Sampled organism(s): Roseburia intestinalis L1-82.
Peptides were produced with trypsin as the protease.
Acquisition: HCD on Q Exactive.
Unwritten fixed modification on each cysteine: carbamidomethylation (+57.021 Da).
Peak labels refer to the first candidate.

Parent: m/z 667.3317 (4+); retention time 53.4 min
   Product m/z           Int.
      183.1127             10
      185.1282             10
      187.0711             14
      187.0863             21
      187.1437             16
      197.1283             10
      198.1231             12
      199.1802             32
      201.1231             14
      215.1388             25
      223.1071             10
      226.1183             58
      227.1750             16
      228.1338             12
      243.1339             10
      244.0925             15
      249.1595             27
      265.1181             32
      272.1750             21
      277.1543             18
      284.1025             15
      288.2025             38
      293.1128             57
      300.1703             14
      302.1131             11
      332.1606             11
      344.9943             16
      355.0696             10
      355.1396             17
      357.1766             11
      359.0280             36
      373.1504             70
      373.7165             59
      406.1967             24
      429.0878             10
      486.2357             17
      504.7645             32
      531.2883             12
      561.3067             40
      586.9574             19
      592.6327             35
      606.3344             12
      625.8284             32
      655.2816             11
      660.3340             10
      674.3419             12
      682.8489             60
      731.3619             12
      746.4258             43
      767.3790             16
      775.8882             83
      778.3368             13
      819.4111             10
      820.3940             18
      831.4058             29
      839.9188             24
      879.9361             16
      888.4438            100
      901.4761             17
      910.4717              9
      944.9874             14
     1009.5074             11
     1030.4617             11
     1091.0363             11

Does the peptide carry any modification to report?
No, nothing to report.

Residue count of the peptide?
Residue count: 21.

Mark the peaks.
b2 (187.07); int PQ-CO (198.12); int EL-CO (215.14); int PQ (226.12); int EL (243.13); int NE (244.09); int LY-CO (249.16); int YE-CO (265.12); y4-NH3(2+) (272.18); int LY (277.15); int YE (293.11); int WL (300.17); int DW (302.11); b3-H2O (355.14); int NEI (357.18); b3 (373.15); y6(2+) (373.72); int LYE (406.20); b4 (486.24); y8(2+) (504.76); y9(2+) (561.31); y14(3+) (592.63); y10(2+) (625.83); int PQWNE (655.28); y11-NH3(2+) (674.34); y11(2+) (682.85); y6 (746.43); y12-NH3(2+) (767.38); y12(2+) (775.89); b6 (778.34); b20(3+) (831.41); y13(2+) (839.92); y14-NH3(2+) (879.94); y14(2+) (888.44); y15(2+) (944.99); y16(2+) (1009.51); y17(2+) (1091.04)

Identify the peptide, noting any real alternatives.
ADWLYELPQWNEIFDGETKRR (99%)